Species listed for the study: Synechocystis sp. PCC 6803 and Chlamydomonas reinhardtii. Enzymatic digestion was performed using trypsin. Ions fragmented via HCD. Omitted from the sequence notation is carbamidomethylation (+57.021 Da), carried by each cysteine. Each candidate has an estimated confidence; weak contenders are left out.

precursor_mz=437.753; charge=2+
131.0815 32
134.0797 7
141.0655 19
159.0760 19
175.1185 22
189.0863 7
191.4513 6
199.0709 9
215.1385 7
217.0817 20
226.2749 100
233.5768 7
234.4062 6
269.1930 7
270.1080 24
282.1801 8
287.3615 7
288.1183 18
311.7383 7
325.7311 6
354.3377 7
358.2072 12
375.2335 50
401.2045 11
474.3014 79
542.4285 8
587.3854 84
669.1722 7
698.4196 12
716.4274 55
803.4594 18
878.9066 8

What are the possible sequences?
ASELVSLR (confidence 0.99)

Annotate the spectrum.
131.0815 (a2), 141.0655 (b2-H2O), 159.0760 (b2), 175.1185 (y1), 189.0863 (internal SE-CO), 199.0709 (internal SE-H2O), 217.0817 (internal SE), 270.1080 (b3-H2O), 288.1183 (b3), 358.2072 (y3-NH3), 375.2335 (y3), 401.2045 (b4), 474.3014 (y4), 587.3854 (y5), 698.4196 (y6-H2O), 716.4274 (y6), 803.4594 (y7)

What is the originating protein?
Alanine aminotransferase (Q42685, Chlamydomonas reinhardtii), residues 405 to 412; number of other genes with the same peptide: 1.